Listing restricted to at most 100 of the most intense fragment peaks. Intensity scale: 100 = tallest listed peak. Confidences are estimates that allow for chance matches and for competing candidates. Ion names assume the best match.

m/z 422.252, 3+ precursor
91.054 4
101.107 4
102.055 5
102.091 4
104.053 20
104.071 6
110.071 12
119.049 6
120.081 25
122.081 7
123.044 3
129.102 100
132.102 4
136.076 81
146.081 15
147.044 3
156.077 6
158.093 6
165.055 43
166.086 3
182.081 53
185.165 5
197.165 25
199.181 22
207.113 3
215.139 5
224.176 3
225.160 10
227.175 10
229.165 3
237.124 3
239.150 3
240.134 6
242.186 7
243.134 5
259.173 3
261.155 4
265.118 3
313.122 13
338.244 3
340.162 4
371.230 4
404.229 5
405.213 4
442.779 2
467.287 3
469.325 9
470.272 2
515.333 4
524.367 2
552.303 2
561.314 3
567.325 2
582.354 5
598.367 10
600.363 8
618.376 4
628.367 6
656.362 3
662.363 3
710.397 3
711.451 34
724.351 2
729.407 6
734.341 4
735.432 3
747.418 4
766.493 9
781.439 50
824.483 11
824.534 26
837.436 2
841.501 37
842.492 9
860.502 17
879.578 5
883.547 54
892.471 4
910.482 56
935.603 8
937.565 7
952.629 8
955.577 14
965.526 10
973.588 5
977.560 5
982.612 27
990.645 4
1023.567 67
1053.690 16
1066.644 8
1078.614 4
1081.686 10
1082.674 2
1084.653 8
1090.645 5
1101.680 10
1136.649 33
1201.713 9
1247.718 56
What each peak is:
- y(1) +Y, 182.081
- y(2) +M, 313.122
- y(5) +RLK, 710.397
- y(6) +A, 781.439
- y(7) +E, 910.482
- y(8) +I, 1023.567
- y(9) +I, 1136.649
- b(2) +KI, 242.186
- b(6), 711.451
- b(7) +L, 824.534
- b(8) +K, 952.629
- y(7)-H2O, 892.471
- b(2)-H2O, 224.176
- b(2)-NH3, 225.160
- b(3)-NH3, 338.244
- b(4)-NH3, 467.287
- b(8)-NH3, 935.603
- b(9)-NH3, 1066.644
- a(1), 101.107
- ARLK internal, 469.325
- IEAR internal, 470.272
- immonium E, 102.055
- immonium M, 104.053
- immonium Y, 136.076
Peptide: KIIEARLKMY
Estimated probability: 99%
PTMs: none
Molecular formula: C58H101N15O14S
Calculated monoisotopic mass: 1263.7373 Da
Matched intensity: 40%
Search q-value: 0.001
Source protein: Proteasome subunit beta type-1 (PSMB1, P20618)
Location: 94-103
Measured neutral mass: 1263.734 Da
Stretches of unproven order: none

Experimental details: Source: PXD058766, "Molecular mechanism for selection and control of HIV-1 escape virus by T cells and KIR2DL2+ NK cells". Species listed for the study: Homo sapiens and Human immunodeficiency virus 1. Sample details: strain: CD4.221-C*12:02; material: B lymphoblastoid cells; treatment: HIV-1 NL4-3 PolV472A infection; genotype: virus Pol V472A mutant; time: 3 days post infection; extract: HLA class I peptides (W6/32 immunoprecipitation); fraction: even fraction pool. No protease was added before measurement. Acquisition instrument: Q Exactive HF.